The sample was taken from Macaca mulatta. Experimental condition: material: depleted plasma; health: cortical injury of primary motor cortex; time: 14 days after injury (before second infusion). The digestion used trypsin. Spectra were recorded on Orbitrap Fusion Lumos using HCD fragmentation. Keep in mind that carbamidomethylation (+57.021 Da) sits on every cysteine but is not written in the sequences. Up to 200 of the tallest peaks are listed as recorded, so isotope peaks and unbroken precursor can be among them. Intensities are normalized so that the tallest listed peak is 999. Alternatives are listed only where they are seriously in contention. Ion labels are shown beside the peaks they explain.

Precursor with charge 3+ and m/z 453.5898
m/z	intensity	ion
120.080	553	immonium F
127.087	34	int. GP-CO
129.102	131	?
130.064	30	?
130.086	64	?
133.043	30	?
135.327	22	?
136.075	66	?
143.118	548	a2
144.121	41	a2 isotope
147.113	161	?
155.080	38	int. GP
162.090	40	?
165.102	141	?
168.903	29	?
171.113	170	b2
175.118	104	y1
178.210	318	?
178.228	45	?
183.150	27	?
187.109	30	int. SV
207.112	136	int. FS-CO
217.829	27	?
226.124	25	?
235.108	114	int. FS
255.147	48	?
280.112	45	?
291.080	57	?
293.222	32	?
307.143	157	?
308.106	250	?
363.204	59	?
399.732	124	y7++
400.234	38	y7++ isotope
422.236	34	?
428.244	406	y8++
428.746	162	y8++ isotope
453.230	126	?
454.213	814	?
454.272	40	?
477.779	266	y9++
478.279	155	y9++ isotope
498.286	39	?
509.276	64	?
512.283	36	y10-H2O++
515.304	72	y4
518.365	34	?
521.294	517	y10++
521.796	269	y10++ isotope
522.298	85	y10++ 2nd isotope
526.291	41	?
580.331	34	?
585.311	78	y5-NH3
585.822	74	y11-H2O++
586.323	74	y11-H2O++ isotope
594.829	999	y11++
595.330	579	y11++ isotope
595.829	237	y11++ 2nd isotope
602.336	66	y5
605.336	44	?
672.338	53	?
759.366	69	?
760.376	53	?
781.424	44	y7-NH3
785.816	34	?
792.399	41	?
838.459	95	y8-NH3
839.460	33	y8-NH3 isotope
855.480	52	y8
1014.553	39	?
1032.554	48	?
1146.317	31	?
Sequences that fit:
* AVFSVGPVSPSRR, 99%
PTMs: none; Formula: C60H99N19O17; Calculated monoisotopic mass: 1357.7466 Da; Backbone bonds with an ion: 8 of 12; Measured neutral mass: 1357.748 Da